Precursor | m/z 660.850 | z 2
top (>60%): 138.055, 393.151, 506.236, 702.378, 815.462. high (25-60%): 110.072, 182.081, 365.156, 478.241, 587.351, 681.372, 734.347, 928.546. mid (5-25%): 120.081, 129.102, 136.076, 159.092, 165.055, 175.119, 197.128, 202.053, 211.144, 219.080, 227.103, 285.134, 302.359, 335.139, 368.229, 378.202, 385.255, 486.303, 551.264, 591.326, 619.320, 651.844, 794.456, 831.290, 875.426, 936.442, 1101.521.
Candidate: (-17.03)-QSGHLLDTTPLR
P(correct): 99%
Modifications: cyclisation to pyroglutamate on the N-terminus | Formula: C57H93N17O19 | Monoisotopic mass: 1319.6834 Da | Intensity explained: 67% | Bonds covered: 7 of 11 | Residues the ladder does not order: Q1-H4, P10-L11
Ion assignments: 110.072: imm H, 175.119: y1, 211.144: PL internal, 365.156: a4, 368.229: y3-NH3, 385.255: y3, 393.151: b4, 478.241: a5, 486.303: y4, 506.236: b5, 587.351: y5, 591.326: a6, 619.320: b6, 651.844: parent-H2O^2, 702.378: y6, 734.347: b7, 815.462: y7, 928.546: y8, 936.442: b9

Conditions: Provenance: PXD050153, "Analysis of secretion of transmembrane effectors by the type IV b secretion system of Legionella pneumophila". In terms of species, the sample is from Legionella pneumophila. Proteolysis: trypsin. Recorded with HCD fragmentation (instrument: Q Exactive).